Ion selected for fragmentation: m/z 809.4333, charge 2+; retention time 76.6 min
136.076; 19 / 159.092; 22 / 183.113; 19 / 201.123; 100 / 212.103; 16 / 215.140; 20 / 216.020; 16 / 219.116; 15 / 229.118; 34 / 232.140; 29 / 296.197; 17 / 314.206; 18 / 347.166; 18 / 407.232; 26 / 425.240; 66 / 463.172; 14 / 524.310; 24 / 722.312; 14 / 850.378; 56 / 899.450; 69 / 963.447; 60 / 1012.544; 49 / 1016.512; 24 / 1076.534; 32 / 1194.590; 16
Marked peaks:
201.123 → a2
215.140 → internal LT
229.118 → b2
232.140 → y2
314.206 → a3
347.166 → y3
425.240 → b4-H2O
524.310 → b5-H2O
722.312 → y6
850.378 → y7
899.450 → y8-CH4SO
963.447 → y8
1012.544 → y9-CH4SO
1076.534 → y9
Rank 1: EVLTVLLQLM[Oxidation]DDGR (0.99)
Modified residues: oxidation on M10
Chemical formula: C69H120N18O24S
Monoisotopic mass: 1616.8444 Da
Precursor mass error: +4.7 ppm
Bond coverage: 7 of 13
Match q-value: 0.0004
Protein: Clp R domain-containing protein (SMACR_08097, A0A8S8ZQW4)
Order not fixed by the main ion series: E1-V2, L3-V5, L9-D11, G13-R14

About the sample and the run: Organism of origin: Sordaria macrospora. Sample conditions: genotype: wild type; medium: SWG medium. Protein digestion was performed with trypsin. Data were collected with HCD fragmentation on Q Exactive HF.